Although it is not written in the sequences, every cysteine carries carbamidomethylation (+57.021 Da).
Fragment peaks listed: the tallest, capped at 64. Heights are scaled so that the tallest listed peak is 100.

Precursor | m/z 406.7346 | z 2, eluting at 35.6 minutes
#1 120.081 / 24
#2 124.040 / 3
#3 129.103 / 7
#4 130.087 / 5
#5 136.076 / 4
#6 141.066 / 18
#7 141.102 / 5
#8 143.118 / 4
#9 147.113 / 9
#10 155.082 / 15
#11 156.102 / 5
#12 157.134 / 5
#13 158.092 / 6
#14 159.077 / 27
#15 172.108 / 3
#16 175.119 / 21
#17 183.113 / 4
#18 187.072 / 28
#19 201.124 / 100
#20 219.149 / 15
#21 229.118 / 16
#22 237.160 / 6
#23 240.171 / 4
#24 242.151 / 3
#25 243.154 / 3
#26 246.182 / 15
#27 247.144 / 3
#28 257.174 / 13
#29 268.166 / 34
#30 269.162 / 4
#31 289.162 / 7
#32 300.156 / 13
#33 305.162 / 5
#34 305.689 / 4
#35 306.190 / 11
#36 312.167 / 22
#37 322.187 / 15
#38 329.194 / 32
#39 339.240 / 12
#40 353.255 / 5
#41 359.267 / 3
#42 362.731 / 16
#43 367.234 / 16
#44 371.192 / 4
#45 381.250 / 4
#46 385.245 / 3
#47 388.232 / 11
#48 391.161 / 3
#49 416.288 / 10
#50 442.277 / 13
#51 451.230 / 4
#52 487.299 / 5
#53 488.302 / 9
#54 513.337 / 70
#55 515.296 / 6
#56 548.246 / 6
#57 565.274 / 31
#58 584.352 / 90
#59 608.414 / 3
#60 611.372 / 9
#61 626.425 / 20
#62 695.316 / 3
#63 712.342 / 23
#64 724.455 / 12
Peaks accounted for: 201.124: a2; 584.352: y6; 268.166: int. IPG; 329.194: y3; 312.167: y3-NH3; 175.119: y1; 229.118: b2; 300.156: b3; 442.277: y4; 158.092: y1-NH3; 371.192: b4
Candidate: DIAAIPGR (98%)
Formula: C35H61N11O11
Monoisotopic mass: 811.4552 Da
Precursor mass error: -0.7 ppm
Explained intensity: 39%
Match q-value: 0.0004
Measured neutral mass: 811.455 Da
Order not fixed by the main ion series: D1-I2, P6-G7
Likely interfering peptide: GELPGIVK (2+, m/z 406.75): 147.113: y1; 187.072: b2; 246.182: y2; 359.267: y3; 416.288: y4; 513.337: y5; 626.425: y6

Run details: The biological material was derived from Moorella thermoacetica ATCC 39073. Proteins extracted with 1% SDS and 8 M urea, sonicated, trypsin digested, C18 spin column cleanup; EASY-nano-LC 1200 coupled to Orbitrap Fusion Lumos, DDA, label-free. Recorded for this sample: strain: ATCC 39073. The enzyme used for digestion was trypsin. Fragmentation: HCD; instrument: Orbitrap Fusion Lumos.